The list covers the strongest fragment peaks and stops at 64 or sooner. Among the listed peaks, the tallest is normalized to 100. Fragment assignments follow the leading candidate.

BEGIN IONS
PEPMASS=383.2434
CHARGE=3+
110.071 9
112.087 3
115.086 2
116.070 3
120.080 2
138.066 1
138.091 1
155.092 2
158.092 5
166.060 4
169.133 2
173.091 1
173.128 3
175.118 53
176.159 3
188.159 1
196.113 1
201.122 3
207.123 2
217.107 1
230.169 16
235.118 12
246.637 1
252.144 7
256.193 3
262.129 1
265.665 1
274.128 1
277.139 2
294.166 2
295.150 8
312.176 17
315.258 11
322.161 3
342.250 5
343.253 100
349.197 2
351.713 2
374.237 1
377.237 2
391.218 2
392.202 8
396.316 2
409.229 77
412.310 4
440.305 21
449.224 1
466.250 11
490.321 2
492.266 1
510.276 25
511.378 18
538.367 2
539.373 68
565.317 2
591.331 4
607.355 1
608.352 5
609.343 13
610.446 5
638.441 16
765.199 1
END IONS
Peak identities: 175.118 is y(1)+ +R | 312.176 is y(2)+ +H | 409.229 is y(3)+ +P | 510.276 is y(4)+ +T | 609.343 is y(5)+ +V | 343.253 is b(1)+ +(+229.16)-L | 440.305 is b(2)+ +P | 539.373 is b(3)+ +V | 638.441 is b(4)+ +V | 158.092 is y(1)-NH3+ | 294.166 is y(2)-H2O+ | 295.150 is y(2)-NH3+ | 391.218 is y(3)-H2O+ | 392.202 is y(3)-NH3+ | 492.266 is y(4)-H2O+ | 246.637 is y(4)-H2O++ | 591.331 is y(5)-H2O+ | 315.258 is a(1)+ | 412.310 is a(2)+ | 511.378 is a(3)+ | 610.446 is a(4)+ | 377.237 is prec-H2O+++ | 173.128 is internal VT-CO | 201.122 is internal VT | 207.123 is internal PH-CO | 235.118 is internal PH | 110.071 is imm(H) | 112.087 is imm(R-NH3) | 230.169 is intact tag
Leading candidate: (+229.16)-LPVVTPHR
Confidence: firm, 99%
Elemental formula: C50[13C]4H91N14[15N]O12 | Explained intensity: 86% | Cleavages seen: 7 of 7 | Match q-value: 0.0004 | Protein's organism: Nematostella vectensis | Neutral mass: 1146.708 Da | Residues the ladder does not order: none

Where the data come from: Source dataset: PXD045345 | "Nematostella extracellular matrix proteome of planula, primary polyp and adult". The sample comes from Nematostella vectensis. The digestion used trypsin. MS/MS acquired on Q Exactive.